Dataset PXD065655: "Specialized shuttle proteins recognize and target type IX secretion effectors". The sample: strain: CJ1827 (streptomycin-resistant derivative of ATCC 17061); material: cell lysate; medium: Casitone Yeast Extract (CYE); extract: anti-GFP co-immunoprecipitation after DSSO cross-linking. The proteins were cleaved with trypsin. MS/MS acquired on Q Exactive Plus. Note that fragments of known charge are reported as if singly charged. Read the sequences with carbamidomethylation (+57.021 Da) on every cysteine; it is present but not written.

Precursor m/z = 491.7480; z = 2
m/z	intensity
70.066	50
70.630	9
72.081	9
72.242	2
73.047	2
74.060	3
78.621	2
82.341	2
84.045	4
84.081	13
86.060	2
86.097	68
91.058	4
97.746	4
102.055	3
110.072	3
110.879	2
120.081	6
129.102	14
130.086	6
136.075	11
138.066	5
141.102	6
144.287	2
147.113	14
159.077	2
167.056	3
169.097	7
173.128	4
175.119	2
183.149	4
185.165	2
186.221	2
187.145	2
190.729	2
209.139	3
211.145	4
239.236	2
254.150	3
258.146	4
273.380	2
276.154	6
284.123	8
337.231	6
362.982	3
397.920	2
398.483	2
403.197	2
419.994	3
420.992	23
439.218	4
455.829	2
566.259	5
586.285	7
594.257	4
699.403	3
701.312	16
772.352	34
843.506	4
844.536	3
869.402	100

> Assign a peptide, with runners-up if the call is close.
1. LPADFYEK (confidence 99%)

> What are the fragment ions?
y1+ at 147.113 | y2+ at 276.154 | y3+ at 439.218 | y4+ at 586.285 | y5+ at 701.312 | y6+ at 772.352 | y7+ at 869.402 | b2+ at 211.145 | y1-H2O+ at 129.102 | y1-NH3+ at 130.086 | y2-H2O+ at 258.146 | a2+ at 183.149 | int. PA-CO at 141.102 | int. PA at 169.097 | int. PAD at 284.123 | int. PADFY at 594.257 | Imm-P at 70.066 | Imm-E-H2O at 84.045 | Imm-K-NH3 at 84.081 | Imm-L/I at 86.097 | Imm-E at 102.055 | Imm-F at 120.081 | Imm-Y at 136.075